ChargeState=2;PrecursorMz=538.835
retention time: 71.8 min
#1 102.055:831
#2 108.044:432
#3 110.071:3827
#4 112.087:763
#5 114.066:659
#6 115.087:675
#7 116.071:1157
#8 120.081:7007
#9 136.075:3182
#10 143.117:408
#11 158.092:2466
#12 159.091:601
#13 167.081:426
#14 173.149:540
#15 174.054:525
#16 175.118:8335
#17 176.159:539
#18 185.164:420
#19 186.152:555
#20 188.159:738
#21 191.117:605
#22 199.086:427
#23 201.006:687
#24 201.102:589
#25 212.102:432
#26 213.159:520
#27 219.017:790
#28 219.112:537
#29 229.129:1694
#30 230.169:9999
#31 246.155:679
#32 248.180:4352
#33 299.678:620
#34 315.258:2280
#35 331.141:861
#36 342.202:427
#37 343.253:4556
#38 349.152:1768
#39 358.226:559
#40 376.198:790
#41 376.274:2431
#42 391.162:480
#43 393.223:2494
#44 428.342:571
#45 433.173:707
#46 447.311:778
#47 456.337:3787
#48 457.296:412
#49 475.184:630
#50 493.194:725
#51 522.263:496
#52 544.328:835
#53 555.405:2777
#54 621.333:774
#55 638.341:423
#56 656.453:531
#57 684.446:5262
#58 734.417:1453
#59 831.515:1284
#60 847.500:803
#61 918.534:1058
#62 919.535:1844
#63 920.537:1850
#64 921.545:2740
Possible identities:
1. [TMT6plex]-LLVEFAR (99%)
Modified residues: a TMT 6/10/11-plex tag on the N-terminus; Formula: C48[13C]4H86N11[15N]O12; Monoisotopic mass: 1075.6593 Da
Fragment assignments: {"230.17": "cleaved tag", "175.12": "y1+", "120.08": "F immonium", "684.45": "b4+", "343.25": "b1+", "456.34": "b2+", "555.41": "b3+", "393.22": "y3+", "158.09": "y1-NH3+", "315.26": "a1+", "229.13": "y2-NH3+", "734.42": "y6+", "831.52": "b5+", "102.06": "E immonium", "376.20": "y3-NH3+", "621.33": "y5+", "112.09": "R-NH3 immonium", "246.16": "y2+", "191.12": "int. FA-CO", "428.34": "a2+", "219.11": "int. FA", "656.45": "a4+", "213.16": "int. LV", "522.26": "y4+", "342.20": "int. LVE", "185.16": "int. LV-CO"}

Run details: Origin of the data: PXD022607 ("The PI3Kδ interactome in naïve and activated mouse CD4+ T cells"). Species: Mus musculus. Experimental condition: material: CD4+ T cell blasts; extract: streptavidin affinity purification; mixed: p110δ-AviTag vs control pull-down, unstimulated vs TCR-stimulated. Proteolysis was carried out with trypsin. Recorded with HCD fragmentation (instrument: Q Exactive Plus).